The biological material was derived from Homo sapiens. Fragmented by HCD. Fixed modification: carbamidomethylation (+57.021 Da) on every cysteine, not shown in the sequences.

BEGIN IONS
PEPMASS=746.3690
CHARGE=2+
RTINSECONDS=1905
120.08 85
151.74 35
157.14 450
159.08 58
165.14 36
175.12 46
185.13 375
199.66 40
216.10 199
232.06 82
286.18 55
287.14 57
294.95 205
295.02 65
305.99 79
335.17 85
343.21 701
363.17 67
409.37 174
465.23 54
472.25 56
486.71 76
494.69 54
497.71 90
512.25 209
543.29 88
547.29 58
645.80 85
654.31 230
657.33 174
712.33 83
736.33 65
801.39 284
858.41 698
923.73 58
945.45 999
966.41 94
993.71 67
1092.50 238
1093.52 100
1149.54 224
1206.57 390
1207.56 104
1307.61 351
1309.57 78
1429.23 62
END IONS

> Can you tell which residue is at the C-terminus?
Residue: arginine (R).

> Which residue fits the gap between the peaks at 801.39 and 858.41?
The difference is 57.02, which corresponds to glycine (G), residue mass 57.02.

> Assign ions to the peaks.
y1 +R 175.12
y3 +PA 343.21
y4 +E 472.25
y5 +A 543.29
y6 +N 657.33
y8 +GS 801.39
y9 +G 858.41
y10 +S 945.45
y11 +F 1092.50
y12 +G 1149.54
y13 +G 1206.57
y14 +T 1307.61
y14++ 654.31
b2 +AI 185.13
b3 +T 286.18
b6 +GGF 547.29
y14-NH3++ 645.80
a2 157.14
TG internal 159.08
TGG internal 216.10
TGGF internal 363.17
imm(F) 120.08

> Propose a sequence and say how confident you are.
AITGGFSGGSNAEPAR 99%

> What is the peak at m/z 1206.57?
m/z 1206.57 = y13; the last 13 residues (GGFSGGSNAEPAR), charge 1+.

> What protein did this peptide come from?
Coiled-coil-helix-coiled-coil-helix domain-containing protein 2 (CHCHD2, Q9Y6H1), residues 79 to 94.

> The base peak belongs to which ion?
m/z 945.45 = y10; the last 10 residues (SGGSNAEPAR), charge 1+.

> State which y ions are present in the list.
y1, y3, y4, y5, y6, y8, y9, y10, y11, y12, y13 and y14.